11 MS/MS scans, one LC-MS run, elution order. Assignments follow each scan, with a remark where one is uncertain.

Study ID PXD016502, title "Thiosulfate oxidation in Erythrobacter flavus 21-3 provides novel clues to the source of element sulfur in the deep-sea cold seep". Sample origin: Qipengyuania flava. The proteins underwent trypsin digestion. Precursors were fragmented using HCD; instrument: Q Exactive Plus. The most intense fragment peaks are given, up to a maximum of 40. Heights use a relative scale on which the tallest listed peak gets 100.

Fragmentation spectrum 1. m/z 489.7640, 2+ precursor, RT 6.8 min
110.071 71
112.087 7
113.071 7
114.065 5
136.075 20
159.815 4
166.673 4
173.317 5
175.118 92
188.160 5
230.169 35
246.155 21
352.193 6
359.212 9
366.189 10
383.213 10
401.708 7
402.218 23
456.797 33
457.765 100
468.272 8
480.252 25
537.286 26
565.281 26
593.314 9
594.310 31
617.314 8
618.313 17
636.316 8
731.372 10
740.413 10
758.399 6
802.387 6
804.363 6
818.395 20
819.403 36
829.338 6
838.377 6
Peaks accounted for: none made
Proposed sequence: not identified

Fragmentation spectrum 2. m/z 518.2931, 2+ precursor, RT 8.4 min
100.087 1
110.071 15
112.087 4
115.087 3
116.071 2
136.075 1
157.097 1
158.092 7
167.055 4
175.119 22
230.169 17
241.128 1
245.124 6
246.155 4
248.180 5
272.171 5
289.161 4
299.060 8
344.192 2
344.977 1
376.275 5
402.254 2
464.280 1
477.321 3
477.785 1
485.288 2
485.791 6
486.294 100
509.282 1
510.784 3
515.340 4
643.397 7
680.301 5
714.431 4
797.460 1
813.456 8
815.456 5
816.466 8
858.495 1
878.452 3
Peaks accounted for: 486.294 -> precursor-CH4SO²⁺; 175.119 -> y1; 230.169 -> whole tag; 158.092 -> y1-NH3; 643.397 -> b4; 714.431 -> b5; 112.087 -> imm. R-NH3; 515.340 -> b3; 402.254 -> b2
Proposed sequence: (+229.16)-ATLQAM(+15.99)R [moderate, 80%]

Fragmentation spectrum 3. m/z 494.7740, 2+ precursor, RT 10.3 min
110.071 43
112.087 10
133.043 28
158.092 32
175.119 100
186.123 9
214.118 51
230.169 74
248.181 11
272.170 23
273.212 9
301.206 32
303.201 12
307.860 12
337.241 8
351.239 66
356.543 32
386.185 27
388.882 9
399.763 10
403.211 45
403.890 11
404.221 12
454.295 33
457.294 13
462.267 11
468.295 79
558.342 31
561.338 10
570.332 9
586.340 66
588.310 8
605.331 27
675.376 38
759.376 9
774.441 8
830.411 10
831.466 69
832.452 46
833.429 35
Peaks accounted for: 175.119 -> y1; 230.169 -> whole tag; 586.340 -> b4; 403.211 -> y3; 158.092 -> y1-NH3; 301.206 -> b1; 558.342 -> a4; 386.185 -> y3-NH3; 457.294 -> b3; 112.087 -> imm. R-NH3; 273.212 -> a1
Proposed sequence: (+229.16)-AVGEPMR [low, 60%]

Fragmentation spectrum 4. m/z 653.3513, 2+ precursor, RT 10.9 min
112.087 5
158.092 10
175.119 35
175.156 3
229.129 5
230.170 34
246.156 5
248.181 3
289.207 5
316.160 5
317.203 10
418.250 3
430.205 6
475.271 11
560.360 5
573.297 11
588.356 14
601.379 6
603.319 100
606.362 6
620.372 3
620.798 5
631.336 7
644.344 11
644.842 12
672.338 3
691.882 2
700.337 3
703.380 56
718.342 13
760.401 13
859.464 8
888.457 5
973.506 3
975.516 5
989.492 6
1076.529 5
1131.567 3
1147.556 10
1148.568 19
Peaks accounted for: none made
Proposed sequence: no confident match

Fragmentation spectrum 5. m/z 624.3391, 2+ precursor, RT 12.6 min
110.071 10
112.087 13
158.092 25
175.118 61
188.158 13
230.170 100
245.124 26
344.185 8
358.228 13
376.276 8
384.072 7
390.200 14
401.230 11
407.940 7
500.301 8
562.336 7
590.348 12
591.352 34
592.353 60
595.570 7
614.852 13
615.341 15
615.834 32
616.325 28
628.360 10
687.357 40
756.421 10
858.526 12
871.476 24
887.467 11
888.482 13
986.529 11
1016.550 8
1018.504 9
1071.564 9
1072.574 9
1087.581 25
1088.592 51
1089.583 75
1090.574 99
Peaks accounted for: 230.170 -> whole tag; 175.118 -> y1; 615.834 -> precursor-NH3²⁺; 245.124 -> y2-NH3; 158.092 -> y1-NH3; 615.341 -> precursor-H2O²⁺; 112.087 -> imm. R-NH3; 986.529 -> b7; 401.230 -> b2; 887.467 -> b6; 756.421 -> b5; 628.360 -> b4; 500.301 -> b3
Proposed sequence: (+229.16)-GNVQQMVSR [high, 95%]
PTMs: a TMT 6/10/11-plex tag on the N-terminus
Theoretical neutral mass: 1246.6655 Da
Mass error: -1.5 ppm
Matched intensity: 35%
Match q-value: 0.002
Stretches of unproven order: G1-N2
Probably co-isolated: (+229.16)-QGSNALAISR, charge 2, m/z 623.36; its peaks: 616.325 -> b4; 687.357 -> b5; 871.476 -> b7; 888.482 -> y9

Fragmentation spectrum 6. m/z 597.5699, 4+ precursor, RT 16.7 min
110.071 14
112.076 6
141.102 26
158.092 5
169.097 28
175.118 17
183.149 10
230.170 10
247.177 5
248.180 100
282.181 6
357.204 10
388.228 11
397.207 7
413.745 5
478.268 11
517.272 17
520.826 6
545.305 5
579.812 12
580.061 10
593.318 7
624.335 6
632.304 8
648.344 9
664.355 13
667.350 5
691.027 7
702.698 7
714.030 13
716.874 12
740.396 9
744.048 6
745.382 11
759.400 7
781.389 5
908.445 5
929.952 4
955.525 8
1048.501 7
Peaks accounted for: none made
Proposed sequence: unknown

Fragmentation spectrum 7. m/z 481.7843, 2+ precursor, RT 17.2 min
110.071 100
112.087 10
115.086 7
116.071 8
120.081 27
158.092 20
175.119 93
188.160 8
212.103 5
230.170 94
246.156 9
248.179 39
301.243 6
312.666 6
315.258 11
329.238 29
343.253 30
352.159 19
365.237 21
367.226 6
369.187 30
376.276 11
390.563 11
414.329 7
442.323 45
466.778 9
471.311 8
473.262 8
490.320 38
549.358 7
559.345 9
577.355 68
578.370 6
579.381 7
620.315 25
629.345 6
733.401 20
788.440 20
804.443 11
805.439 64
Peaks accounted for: none made
Proposed sequence: unknown

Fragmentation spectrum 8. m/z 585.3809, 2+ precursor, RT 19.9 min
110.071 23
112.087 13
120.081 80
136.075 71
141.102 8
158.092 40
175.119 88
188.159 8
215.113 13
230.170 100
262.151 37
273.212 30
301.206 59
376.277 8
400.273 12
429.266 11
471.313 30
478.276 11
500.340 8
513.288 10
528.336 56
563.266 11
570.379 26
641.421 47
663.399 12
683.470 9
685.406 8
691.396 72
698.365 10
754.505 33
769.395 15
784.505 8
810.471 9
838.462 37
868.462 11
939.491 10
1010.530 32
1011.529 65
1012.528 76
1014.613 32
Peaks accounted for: 230.170 -> whole tag; 175.119 -> y1; 301.206 -> b1; 528.336 -> b3; 641.421 -> b4; 158.092 -> y1-NH3; 754.505 -> b5; 273.212 -> a1; 112.087 -> imm. R-NH3; 429.266 -> b2; 500.340 -> a3
Proposed sequence: (+229.16)-AQVLILQR [moderate, 80%]
Probably co-isolated: (+229.16)-AVAGYFVGR, charge 2, m/z 584.84; its peaks: 400.273 -> b2; 471.313 -> b3; 478.276 -> y4; 691.396 -> b5; 698.365 -> y6; 769.395 -> y7; 838.462 -> b6

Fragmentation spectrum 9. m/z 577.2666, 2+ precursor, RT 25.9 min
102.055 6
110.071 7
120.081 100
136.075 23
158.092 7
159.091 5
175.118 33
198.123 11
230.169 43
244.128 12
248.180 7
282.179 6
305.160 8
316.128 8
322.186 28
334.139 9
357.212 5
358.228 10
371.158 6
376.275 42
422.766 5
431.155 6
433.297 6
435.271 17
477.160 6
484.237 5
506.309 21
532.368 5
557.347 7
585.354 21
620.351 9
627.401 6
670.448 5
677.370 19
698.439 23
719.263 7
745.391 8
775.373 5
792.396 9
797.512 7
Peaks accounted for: none made
Proposed sequence: no confident match

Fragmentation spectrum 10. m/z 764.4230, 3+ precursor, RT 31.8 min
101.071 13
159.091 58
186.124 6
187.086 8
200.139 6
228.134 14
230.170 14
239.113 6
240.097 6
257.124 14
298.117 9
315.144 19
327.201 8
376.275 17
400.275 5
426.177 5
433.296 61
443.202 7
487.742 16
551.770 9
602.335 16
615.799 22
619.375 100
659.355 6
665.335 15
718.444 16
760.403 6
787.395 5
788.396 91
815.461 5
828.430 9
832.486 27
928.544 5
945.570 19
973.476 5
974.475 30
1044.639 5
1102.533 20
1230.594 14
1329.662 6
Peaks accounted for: none made
Proposed sequence: unknown

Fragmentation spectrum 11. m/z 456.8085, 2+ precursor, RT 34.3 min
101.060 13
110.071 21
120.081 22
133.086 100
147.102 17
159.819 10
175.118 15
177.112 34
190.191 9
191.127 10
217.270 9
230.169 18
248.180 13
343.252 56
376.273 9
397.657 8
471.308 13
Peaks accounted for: none made
Proposed sequence: none found